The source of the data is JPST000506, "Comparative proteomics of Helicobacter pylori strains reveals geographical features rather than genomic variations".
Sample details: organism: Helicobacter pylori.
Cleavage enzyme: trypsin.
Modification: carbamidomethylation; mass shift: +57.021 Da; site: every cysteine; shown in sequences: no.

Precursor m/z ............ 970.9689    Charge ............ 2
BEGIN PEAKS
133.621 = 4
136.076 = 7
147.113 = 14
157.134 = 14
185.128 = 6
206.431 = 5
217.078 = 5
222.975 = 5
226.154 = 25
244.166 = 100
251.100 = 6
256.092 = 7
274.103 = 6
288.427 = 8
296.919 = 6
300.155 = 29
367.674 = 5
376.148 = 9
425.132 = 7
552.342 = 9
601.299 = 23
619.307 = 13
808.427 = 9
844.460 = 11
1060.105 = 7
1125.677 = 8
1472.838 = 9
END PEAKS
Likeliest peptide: ALDYGADDYLPKPYDPK
Confidence: probable
Mods: none; Elemental formula: C90H129N19O29; Calculated mass: 1939.9204 Da; Precursor mass error: +1.5 ppm; Matched intensity: 71%; Organism: Helicobacter pylori; Order not shown by the fragments: A1-L2, Y4-L10, P11-K12, P13-D15
Labelled peaks: imm Y = 136.076, y1 = 147.113, a2 = 157.134, b2 = 185.128, y2-18 = 226.154, y2 = 244.166, b3 = 300.155, internal PYD = 376.148, y5-18 = 601.299, y5 = 619.307, y7 = 844.460